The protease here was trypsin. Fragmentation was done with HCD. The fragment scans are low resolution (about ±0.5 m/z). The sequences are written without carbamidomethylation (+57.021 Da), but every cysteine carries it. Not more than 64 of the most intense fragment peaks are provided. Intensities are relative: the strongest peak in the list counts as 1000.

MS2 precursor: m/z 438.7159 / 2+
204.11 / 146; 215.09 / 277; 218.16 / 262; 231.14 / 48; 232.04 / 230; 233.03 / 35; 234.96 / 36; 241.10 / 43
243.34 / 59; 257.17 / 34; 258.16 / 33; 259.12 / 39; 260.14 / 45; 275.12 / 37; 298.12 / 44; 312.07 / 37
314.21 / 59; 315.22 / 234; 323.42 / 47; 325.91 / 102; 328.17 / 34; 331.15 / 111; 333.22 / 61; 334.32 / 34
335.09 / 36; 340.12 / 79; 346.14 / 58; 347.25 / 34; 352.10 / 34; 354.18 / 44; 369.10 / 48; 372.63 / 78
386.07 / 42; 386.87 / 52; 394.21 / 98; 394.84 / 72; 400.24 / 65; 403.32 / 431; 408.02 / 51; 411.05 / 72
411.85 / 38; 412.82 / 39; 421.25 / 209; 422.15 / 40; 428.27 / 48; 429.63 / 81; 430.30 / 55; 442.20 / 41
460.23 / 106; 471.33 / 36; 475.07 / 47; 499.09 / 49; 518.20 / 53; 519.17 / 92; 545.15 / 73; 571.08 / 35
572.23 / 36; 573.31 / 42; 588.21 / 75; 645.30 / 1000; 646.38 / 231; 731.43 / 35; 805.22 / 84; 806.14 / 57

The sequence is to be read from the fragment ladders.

Precursor: m/z 438.7159; charge: 2+; neutral mass: 875.417 Da.

With water plus a proton (19.018) as the starting point, the y ladder from the C-terminus reads:
y2 218.16: +199.14 = maybe A + K/Q; order not shown
y3 331.15: +112.99 = L/I
y4 460.23: +129.08 = E
y5 588.21: +127.98 = K/Q
y6 645.30: +57.09 = G
y7 805.22: +159.92 = C(+57.02)
Delta mass, final y ion to intact peptide (MH+): 71.20 = A

These singly charged ions give only part of the sequence: ACG(K/Q)EL(199.14 Da). Each L may be isoleucine.

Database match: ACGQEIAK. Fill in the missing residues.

The gap of 199.14 is AK, calculated 199.132.
Peptide mass: 875.417 Da (calculated).

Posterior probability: 99%
Labelled peaks: 204.11 a(2), 218.16 y(2), 232.04 b(2), 331.15 y(3), 394.21 y(7)-H2O++, 403.32 y(7)++, 429.63 parent-H2O++, 442.20 y(4)-H2O, 460.23 y(4), 518.20 a(5), 588.21 y(5), 645.30 y(6), 646.38 y(6) isotope, 805.22 y(7), 806.14 y(7) isotope